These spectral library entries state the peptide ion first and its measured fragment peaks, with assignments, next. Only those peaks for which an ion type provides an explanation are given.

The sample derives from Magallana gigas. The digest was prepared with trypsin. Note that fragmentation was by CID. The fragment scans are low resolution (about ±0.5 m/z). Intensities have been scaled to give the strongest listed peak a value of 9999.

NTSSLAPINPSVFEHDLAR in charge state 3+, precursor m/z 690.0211
BEGIN PEAKS
'216.05' '256' <b2>
'372.17' '332' <b4-18>
'485.23' '695' <b5-18>
'486.30' '142' <b5-18+i>
'503.42' '298' <b5>
'556.36' '1106' <b6-18>
'574.26' '697' <b6>
'575.43' '210' <b6+i>
'748.29' '9999' <y13^2>
'783.75' '7358' <y14^2>
'840.03' '1023' <y15^2>
'883.85' '3862' <y16^2>
'927.43' '5912' <y17^2>
'1170.75' '206' <y10>
END PEAKS
Probability correct: 99%

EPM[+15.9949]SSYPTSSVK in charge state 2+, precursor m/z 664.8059
BEGIN PEAKS
'333.40' '381' <y3>
'356.11' '1780' <b3-18>
'420.30' '553' <y4>
'443.13' '1106' <b4-18>
'530.18' '1515' <b5-18>
'551.85' '1433' <y10^2>
'600.45' '1095' <y11^2 or y6-18>
'618.42' '9999' <y6>
'619.34' '170' <y6+i>
'656.13' '904' <prec-18^2>
'781.42' '6191' <y7>
'868.49' '742' <y8>
'891.33' '235' <b8-18>
'955.61' '1161' <y9>
END PEAKS
Probability correct: 99%

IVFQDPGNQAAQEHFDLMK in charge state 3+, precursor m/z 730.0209
BEGIN PEAKS
'391.29' '526' <y3>
'603.36' '724' <b5>
'604.50' '196' <b5+i>
'659.72' '7148' <y11^2 or y17^3>
'793.74' '7612' <y14^2>
'851.26' '3872' <y15^2>
'906.70' '1516' <y16-17^2>
'915.26' '1117' <y16^2>
'988.83' '9999' <y17^2>
END PEAKS
Probability correct: 99%

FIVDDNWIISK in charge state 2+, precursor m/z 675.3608
BEGIN PEAKS
'233.14' '1846' <a2>
'261.07' '2113' <b2>
'347.31' '1063' <y3>
'360.06' '439' <b3>
'460.35' '666' <y4>
'475.25' '296' <b4>
'545.61' '1313' <y9^2>
'590.28' '475' <b5>
'646.48' '467' <y5>
'647.61' '202' <y5+i>
'666.38' '458' <prec-18^2>
'760.39' '643' <y6>
'761.42' '376' <y6+i>
'873.40' '366' <b7-17>
'875.48' '969' <y7>
'876.47' '278' <y7+i>
'890.37' '480' <b7>
'891.29' '240' <b7+i>
'986.44' '771' <b8-17>
'987.33' '440' <b8-17+i>
'990.45' '3327' <y8>
'991.47' '1936' <y8+i>
'1003.37' '598' <b8>
'1004.46' '469' <b8+i>
'1089.53' '9999' <y9>
'1090.47' '6118' <y9+i>
'1098.44' '201' <b9-18>
'1116.55' '909' <b9>
'1117.47' '520' <b9+i>
END PEAKS
Probability correct: 99%

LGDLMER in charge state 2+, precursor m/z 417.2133
BEGIN PEAKS
'158.15' '502' <y1-17>
'175.18' '9999' <y1>
'286.35' '1341' <b3>
'304.36' '1914' <y2>
'371.32' '1001' <a4>
'381.37' '2420' <b4-18>
'399.31' '7685' <b4>
'408.07' '4873' <prec-18^2>
'435.32' '5004' <y3>
'436.20' '556' <y3+i>
'548.41' '2113' <y4>
'663.38' '5131' <y5>
'720.39' '3506' <y6>
END PEAKS
Probability correct: 99%

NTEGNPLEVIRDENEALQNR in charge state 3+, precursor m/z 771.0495
BEGIN PEAKS
'417.30' '685' <y3>
'601.45' '618' <y5>
'622.99' '1787' <y10^2>
'679.45' '895' <y11^2>
'728.95' '1050' <y12^2>
'730.63' '889' <y6>
'731.80' '488' <y6+i>
'898.64' '7861' <y15^2>
'955.50' '1581' <y16^2 or y8-18>
'984.17' '8529' <y17^2>
'1048.71' '9999' <y18^2>
END PEAKS
Probability correct: 99%